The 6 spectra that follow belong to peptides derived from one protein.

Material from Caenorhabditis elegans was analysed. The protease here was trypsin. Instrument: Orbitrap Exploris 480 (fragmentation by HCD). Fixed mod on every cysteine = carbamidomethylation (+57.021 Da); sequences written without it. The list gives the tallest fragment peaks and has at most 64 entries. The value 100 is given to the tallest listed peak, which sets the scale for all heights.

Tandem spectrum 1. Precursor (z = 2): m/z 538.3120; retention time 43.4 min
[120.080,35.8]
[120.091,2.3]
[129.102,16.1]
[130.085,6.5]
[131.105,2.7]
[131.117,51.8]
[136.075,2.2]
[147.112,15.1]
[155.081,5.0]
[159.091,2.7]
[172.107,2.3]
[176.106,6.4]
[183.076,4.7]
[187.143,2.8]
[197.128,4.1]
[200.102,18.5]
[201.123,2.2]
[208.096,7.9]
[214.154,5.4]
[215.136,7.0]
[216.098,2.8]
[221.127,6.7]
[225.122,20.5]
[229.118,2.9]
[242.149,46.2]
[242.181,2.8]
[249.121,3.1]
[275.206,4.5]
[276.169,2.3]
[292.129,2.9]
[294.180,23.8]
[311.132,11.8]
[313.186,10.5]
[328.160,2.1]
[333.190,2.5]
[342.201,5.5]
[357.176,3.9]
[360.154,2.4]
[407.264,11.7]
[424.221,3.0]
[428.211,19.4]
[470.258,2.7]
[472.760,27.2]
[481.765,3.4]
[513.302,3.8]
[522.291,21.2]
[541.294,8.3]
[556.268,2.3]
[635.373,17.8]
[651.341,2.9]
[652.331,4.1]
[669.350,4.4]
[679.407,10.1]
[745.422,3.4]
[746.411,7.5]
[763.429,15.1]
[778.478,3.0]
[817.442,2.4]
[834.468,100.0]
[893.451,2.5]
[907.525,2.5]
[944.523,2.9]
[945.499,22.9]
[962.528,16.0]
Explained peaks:
147.112,y1
294.180,y2
407.264,y3
522.291,y4
635.373,y5
763.429,y6
834.468,y7
962.528,y8
481.765,y8^2
242.149,b2
313.186,b3
669.350,b6
129.102,y1-18
130.085,y1-17
276.169,y2-18
745.422,y6-18
746.411,y6-17
817.442,y7-17
944.523,y8-18
945.499,y8-17
472.760,y8-18^2
225.122,b2-17
424.221,b4-17
651.341,b6-18
652.331,b6-17
214.154,a2
172.107,internal-QA-28
200.102,internal-QA
201.123,internal-ID-28
229.118,internal-ID
328.160,internal-QAQ
342.201,internal-IDI
357.176,internal-QID
428.211,internal-AQID
470.258,internal-QIDI
120.080,imm. F
Peptide: IQAQIDIFK (99%)

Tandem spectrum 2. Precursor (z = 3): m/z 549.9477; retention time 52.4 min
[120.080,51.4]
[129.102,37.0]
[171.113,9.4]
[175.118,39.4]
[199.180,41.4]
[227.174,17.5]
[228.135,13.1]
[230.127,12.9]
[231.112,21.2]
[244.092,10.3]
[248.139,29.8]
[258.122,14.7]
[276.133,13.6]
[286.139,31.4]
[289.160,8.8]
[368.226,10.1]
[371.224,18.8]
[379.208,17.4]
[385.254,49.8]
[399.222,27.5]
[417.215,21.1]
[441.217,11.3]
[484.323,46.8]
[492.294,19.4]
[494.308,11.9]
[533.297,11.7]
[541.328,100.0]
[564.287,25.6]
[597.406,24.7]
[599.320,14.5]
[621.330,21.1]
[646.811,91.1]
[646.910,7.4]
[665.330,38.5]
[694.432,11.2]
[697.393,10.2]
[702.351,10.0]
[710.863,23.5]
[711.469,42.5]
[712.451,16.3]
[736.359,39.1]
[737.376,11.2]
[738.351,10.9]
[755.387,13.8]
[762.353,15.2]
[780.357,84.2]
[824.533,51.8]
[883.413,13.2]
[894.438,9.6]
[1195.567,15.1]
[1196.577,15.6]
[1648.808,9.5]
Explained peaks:
175.118,y1
289.160,y2
417.215,y3
564.287,y4
665.330,y5
780.357,y6
171.113,b2
286.139,b3
399.222,b4
755.387,b7
762.353,y6-18
737.376,b7-18
738.351,b7-17
371.224,a4
120.080,imm. F
Peptide: IGDLINEIDTFQNR (99%)

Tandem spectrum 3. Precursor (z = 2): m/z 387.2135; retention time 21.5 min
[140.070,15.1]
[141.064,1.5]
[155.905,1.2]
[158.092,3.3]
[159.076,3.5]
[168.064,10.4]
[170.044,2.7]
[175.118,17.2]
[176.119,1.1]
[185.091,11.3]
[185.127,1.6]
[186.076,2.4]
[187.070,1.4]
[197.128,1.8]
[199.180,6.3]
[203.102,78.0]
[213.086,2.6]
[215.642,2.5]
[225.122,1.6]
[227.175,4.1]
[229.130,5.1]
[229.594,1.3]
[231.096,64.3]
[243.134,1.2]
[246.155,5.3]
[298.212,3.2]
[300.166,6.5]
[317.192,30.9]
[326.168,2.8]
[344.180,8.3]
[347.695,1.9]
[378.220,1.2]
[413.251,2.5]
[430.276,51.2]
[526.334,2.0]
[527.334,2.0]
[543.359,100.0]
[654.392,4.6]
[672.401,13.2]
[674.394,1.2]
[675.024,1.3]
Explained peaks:
175.118,y1
246.155,y2
317.192,y3
430.276,y4
215.642,y4^2
543.359,y5
158.092,y1-17
229.130,y2-17
300.166,y3-17
413.251,y4-17
526.334,y5-17
185.127,internal-LA
199.180,internal-LL-28
227.175,internal-LL
298.212,internal-LLA
176.119,y1 isotope
Peptide: DDLLAAR (90%)

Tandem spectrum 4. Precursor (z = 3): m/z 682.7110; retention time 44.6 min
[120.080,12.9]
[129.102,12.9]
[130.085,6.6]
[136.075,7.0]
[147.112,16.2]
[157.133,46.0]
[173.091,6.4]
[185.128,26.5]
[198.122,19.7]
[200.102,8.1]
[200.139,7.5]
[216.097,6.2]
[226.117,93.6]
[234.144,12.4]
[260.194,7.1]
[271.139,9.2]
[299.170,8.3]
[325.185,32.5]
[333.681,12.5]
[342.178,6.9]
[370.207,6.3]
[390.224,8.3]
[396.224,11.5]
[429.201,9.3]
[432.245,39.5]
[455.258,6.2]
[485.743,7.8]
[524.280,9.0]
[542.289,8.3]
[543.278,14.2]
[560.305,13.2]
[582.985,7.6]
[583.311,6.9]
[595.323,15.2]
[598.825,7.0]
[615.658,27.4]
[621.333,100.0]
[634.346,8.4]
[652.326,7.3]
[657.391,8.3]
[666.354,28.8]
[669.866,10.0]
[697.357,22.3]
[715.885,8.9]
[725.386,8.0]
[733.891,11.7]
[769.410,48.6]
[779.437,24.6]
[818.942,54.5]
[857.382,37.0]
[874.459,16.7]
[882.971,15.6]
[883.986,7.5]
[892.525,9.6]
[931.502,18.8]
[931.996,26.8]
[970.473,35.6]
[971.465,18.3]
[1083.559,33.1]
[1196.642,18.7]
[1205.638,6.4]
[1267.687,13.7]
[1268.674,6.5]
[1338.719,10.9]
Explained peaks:
147.112,y1
234.144,y2
432.245,y4
560.305,y5
697.357,y6
857.382,y7
429.201,y7^2
970.473,y8
485.743,y8^2
1083.559,y9
542.289,y9^2
1196.642,y10
598.825,y10^2
1267.687,y11
634.346,y11^2
1338.719,y12
669.866,y12^2
733.891,y13^2
769.410,y14^2
818.942,y15^2
882.971,y16^2
931.502,y17^2
621.333,y17^3
185.128,b2
779.437,b8
129.102,y1-18
130.085,y1-17
543.278,y5-17
725.386,y13-17^2
874.459,y16-17^2
157.133,a2
198.122,internal-PQ-28
200.102,internal-AQ
226.117,internal-PQ
271.139,internal-AQA
299.170,internal-QVA
325.185,internal-PQV
342.178,internal-AQAA
370.207,internal-VAQA
396.224,internal-APQV
524.280,internal-PQVAQ
931.996,y17^2 isotope
Peptide: LAPQVAQAAILLCHQPTSK (99%)

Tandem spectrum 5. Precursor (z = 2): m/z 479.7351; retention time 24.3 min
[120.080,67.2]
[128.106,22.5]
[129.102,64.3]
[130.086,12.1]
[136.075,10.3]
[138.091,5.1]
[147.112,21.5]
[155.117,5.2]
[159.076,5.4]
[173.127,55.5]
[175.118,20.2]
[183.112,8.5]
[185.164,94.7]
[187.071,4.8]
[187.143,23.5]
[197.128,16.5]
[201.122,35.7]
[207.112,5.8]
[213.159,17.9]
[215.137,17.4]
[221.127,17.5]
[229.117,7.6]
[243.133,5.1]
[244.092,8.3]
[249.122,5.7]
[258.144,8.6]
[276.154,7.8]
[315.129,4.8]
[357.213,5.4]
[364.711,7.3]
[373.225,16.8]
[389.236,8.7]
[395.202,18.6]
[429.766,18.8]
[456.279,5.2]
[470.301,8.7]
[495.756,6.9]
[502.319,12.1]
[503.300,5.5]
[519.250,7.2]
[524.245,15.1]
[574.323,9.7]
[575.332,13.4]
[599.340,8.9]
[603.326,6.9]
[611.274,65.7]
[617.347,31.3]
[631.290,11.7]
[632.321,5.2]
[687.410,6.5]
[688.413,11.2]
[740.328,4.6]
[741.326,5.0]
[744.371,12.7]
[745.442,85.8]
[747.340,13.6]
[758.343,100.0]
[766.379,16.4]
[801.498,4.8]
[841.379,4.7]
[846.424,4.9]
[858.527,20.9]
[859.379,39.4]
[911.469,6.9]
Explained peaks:
175.118,y1
395.202,y3
524.245,y4
611.274,y5
758.343,y6
201.122,b2
740.328,y6-18
841.379,y7-18
183.112,b2-18
173.127,a2
120.080,imm. F
136.075,imm. Y
Peptide: VTFSEYGR (99%)

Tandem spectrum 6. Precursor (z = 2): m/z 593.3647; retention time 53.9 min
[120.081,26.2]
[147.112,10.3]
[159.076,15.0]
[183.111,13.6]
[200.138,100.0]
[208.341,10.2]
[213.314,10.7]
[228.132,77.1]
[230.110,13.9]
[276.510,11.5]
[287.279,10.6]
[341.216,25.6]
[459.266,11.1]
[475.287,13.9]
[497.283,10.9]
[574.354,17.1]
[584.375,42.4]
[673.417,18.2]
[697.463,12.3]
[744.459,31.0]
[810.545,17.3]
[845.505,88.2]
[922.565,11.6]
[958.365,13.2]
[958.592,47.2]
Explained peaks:
147.112,y1
475.287,y4
574.354,y5
673.417,y6
744.459,y7
845.505,y8
958.592,y9
228.132,b2
341.216,b3
200.138,a2
230.110,internal-QT
Peptide: NLLTAVVQTVK (99%)

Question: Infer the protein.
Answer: Alpha-catenin-like protein hmp-1 (hmp-1, P90947).

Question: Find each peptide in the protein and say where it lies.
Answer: DDLLAAR (200-206), VTFSEYGR (261-268), IGDLINEIDTFQNR (269-282), LAPQVAQAAILLCHQPTSK (454-472), IQAQIDIFK (690-698), NLLTAVVQTVK (830-840).

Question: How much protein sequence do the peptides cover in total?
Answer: Together they cover 68 out of 927 residues (7%).